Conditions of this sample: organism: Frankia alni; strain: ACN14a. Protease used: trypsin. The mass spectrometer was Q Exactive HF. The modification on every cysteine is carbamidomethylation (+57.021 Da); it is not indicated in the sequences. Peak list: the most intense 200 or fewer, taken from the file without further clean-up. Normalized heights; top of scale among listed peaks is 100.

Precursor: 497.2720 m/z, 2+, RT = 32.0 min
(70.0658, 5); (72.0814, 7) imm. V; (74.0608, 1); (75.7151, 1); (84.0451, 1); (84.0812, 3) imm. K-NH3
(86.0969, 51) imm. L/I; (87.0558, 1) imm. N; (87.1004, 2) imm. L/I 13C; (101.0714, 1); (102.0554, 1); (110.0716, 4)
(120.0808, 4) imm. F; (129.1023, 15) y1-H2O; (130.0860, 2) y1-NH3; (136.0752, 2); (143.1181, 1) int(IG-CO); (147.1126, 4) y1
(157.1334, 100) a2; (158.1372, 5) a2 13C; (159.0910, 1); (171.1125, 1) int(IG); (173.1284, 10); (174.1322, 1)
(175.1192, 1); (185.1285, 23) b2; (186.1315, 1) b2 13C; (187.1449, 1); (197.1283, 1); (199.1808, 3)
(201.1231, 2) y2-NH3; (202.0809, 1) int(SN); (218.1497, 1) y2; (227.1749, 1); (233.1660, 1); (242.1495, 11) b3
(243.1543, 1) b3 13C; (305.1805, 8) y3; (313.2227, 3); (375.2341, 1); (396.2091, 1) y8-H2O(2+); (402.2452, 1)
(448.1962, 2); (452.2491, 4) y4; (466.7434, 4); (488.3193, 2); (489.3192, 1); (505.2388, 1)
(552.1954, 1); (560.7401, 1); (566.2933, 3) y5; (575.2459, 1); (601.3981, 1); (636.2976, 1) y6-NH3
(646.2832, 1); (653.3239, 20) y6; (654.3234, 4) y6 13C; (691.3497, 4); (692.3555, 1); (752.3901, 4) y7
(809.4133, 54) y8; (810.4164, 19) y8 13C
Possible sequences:
- AIGVSNFSAK (99%)
Mods: none
Elemental formula: C44H72N12O14
Calculated monoisotopic mass: 992.5291 Da
Measured neutral mass: 992.529 Da
Order taken from the database: A1-I2